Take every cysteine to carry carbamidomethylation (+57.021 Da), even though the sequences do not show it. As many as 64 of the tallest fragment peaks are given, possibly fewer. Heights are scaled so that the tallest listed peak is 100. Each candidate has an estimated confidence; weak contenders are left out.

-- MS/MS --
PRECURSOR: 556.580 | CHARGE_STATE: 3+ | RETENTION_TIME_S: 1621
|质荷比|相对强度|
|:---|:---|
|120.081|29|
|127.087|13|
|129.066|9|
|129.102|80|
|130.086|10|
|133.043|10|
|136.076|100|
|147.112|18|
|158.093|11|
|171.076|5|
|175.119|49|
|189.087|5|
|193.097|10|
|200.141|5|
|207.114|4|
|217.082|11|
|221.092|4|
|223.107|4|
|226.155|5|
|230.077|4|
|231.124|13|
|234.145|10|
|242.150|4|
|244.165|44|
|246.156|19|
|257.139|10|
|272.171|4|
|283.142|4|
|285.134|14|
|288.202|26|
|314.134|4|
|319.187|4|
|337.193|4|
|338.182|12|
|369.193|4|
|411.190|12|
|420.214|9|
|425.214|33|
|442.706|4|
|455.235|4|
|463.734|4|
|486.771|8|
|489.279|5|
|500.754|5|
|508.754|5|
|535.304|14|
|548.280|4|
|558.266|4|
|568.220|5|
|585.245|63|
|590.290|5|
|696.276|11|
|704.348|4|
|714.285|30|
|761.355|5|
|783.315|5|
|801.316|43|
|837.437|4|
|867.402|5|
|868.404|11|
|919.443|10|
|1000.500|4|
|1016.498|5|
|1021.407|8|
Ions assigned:
ion	m/z
y_1	175.119
y_2	338.182
y_3	425.214
y_4	585.245
y_5	714.285
y_6	801.316
y_8	1021.407
b_2	200.141
b_3	337.193
b_6	704.348
b_7	867.402
y_1-NH3	158.093
y_4-NH3	568.220
y_5-H2O	696.276
y_6-H2O	783.315
b_3-H2O	319.187
int SE-CO	189.087
int YG-CO	193.097
int SE	217.082
int YG	221.092
int HF-CO	257.139
int HF	285.134
F immonium	120.081
C(cam) immonium	133.043
Y immonium	136.076
Leading candidate: AKHFYGYSECSYR (prob. 0.98)
Theoretical neutral mass: 1666.7198 Da | Share of listed intensity explained: 54% | Cleavages seen: 10 of 12 | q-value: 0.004 | Order not fixed by the main ion series: A1-K2, F4-Y5

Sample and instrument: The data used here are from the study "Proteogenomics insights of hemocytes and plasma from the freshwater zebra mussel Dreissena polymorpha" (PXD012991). The sample comes from Dreissena polymorpha. The proteins were cleaved with trypsin. Which instrument? Q Exactive.